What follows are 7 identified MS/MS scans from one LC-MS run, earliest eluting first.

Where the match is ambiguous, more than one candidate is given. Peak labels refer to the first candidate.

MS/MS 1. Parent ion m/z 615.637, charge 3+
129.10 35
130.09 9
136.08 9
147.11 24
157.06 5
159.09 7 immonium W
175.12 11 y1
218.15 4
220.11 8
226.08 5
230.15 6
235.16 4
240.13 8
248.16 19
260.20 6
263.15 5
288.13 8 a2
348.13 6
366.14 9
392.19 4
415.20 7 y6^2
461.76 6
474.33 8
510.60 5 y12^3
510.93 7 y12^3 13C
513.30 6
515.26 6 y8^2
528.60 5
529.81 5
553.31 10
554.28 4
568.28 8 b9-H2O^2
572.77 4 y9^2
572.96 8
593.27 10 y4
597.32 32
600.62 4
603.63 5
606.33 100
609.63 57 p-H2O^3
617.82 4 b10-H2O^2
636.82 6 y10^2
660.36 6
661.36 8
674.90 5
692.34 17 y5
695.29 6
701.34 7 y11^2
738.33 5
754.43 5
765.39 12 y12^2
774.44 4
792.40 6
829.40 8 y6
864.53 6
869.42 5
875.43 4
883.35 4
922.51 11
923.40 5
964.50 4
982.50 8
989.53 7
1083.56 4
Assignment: EWKEKDVTHVEW[+31.9898]AR
Match confidence: 85%

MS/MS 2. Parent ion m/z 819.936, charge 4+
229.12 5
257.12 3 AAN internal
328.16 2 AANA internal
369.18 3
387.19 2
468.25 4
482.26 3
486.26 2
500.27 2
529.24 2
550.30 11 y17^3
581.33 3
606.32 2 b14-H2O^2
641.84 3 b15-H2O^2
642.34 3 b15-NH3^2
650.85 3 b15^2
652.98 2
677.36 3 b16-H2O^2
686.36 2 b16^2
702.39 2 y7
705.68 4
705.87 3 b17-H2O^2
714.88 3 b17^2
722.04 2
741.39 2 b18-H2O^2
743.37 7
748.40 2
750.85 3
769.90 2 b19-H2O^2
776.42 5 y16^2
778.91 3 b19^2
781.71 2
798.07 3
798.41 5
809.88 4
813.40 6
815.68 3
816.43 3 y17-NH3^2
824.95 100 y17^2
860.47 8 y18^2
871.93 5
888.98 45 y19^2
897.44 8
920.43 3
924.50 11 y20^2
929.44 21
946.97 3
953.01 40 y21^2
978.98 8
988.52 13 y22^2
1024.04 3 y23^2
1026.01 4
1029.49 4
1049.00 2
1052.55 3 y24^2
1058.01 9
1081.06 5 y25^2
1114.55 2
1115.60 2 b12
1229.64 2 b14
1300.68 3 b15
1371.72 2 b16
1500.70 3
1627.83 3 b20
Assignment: LKLNTTTAGGSAGGAAGAGAPGSGRPLNPAANAASIR at M+1
Match confidence: 90%

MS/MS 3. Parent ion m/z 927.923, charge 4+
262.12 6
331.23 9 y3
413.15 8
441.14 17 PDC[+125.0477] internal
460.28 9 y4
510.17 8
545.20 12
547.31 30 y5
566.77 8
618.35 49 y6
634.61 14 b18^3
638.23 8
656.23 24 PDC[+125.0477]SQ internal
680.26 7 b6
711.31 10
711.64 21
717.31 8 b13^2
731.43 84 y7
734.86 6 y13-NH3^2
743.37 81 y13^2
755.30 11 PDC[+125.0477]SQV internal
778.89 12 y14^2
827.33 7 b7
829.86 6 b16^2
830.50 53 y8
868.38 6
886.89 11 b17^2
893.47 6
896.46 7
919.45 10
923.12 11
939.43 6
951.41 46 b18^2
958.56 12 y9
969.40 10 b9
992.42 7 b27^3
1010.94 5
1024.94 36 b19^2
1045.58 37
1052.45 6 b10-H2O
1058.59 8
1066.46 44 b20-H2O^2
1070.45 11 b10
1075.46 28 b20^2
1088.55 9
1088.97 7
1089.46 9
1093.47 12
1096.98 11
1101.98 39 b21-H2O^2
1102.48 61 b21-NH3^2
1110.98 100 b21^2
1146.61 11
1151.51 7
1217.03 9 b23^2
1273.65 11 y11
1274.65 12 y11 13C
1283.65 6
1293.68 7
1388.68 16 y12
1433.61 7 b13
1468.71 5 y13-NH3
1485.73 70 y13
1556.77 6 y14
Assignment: SPDENHFAATPEHGPANEFTAPDC[+125.0477]SQVLASELAK at M+3
Match confidence: 99%

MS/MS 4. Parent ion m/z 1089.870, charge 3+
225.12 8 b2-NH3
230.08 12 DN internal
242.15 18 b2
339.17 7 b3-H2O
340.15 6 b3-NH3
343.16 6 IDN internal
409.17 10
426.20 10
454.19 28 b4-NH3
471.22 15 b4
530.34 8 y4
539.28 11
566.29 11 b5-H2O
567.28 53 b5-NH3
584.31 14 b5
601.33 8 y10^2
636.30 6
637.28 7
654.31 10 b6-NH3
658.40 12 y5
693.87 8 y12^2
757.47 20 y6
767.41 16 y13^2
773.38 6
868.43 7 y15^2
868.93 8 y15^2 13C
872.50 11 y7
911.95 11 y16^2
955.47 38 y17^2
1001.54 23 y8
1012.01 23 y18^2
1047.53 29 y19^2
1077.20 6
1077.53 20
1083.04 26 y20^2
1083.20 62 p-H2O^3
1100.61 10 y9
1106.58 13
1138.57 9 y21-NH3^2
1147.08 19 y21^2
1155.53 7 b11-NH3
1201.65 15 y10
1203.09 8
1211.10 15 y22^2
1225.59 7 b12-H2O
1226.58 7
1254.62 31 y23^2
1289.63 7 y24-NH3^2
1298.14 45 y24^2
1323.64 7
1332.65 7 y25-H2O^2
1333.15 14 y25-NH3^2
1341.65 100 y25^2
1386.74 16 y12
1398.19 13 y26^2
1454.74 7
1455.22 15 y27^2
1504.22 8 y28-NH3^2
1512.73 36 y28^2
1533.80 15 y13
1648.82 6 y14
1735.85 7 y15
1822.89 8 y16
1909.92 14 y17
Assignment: QIDNLSSSQQAALSSSDFGQTVEDVQNKIR at M+2
Match confidence: 99%

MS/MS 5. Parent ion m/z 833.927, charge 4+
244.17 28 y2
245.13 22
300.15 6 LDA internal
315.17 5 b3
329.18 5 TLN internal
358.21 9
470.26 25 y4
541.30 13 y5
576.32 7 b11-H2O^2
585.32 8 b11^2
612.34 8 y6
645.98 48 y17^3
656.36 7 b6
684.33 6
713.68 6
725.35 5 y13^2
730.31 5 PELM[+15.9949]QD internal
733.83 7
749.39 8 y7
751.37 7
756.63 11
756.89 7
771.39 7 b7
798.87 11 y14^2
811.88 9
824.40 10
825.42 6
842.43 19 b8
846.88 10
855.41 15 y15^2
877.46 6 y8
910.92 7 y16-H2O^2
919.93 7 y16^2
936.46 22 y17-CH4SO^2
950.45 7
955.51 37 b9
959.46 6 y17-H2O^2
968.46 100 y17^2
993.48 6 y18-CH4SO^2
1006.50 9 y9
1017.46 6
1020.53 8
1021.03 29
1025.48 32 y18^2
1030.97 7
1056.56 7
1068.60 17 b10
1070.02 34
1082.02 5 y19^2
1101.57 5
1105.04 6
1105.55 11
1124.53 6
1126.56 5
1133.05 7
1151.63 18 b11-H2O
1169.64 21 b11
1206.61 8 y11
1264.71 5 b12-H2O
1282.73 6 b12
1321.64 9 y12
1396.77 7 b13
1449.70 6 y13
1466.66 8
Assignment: GKEVELDAILTLNPELM[+15.9949]QDTVEQHAAPEPK at M+1
Match confidence: 99%

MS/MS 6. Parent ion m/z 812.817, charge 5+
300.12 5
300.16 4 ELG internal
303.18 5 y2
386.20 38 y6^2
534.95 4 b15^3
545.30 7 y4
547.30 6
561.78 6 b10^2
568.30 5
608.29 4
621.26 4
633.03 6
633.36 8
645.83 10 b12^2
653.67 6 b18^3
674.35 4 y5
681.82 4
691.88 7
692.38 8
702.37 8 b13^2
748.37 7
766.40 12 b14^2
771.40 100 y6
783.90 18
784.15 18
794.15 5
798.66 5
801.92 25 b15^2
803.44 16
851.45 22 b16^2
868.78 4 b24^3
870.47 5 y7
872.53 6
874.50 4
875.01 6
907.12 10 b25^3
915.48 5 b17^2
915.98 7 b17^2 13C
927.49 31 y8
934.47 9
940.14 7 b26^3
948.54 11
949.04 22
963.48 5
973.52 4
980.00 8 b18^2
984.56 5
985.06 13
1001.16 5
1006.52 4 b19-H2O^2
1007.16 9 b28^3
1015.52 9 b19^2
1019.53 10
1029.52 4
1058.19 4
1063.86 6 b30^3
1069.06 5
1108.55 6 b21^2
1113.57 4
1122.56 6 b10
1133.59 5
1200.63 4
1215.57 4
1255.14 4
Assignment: RLEAELGSHEPAIQAVQEAGEKLM[+15.9949]DVSNLGVPEIEQR at M+1
Match confidence: 95%

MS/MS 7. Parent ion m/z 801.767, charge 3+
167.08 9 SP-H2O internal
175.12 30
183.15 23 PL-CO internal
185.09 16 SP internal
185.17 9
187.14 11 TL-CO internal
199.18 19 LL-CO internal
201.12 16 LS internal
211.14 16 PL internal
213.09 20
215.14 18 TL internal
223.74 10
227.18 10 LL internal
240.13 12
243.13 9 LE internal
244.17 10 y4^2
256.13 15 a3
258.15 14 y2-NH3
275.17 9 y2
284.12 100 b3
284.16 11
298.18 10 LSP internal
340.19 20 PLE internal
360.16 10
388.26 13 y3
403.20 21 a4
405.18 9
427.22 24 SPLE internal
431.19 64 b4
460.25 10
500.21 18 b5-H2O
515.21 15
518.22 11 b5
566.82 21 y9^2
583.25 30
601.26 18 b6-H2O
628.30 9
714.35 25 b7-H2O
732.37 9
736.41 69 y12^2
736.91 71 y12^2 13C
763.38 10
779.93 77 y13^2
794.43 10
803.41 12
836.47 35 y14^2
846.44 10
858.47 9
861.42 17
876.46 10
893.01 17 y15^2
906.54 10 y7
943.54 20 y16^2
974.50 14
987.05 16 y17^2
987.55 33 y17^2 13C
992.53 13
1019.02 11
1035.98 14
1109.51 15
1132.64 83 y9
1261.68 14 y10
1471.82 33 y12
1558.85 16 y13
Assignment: [+26.0157]-AGEFSTLLSPLEPEYKQVLQK
Match confidence: 90%

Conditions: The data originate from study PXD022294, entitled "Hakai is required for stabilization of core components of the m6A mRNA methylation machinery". The sample comes from Drosophila melanogaster. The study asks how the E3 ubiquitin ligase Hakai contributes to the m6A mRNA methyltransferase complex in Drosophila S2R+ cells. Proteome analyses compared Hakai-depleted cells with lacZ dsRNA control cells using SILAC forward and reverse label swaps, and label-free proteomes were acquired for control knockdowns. Sample details: strain: S2R+; material: cells; genotype: control knockdown (lacZ dsRNA). Protease used: trypsin. Data were collected with HCD fragmentation on Q Exactive Plus.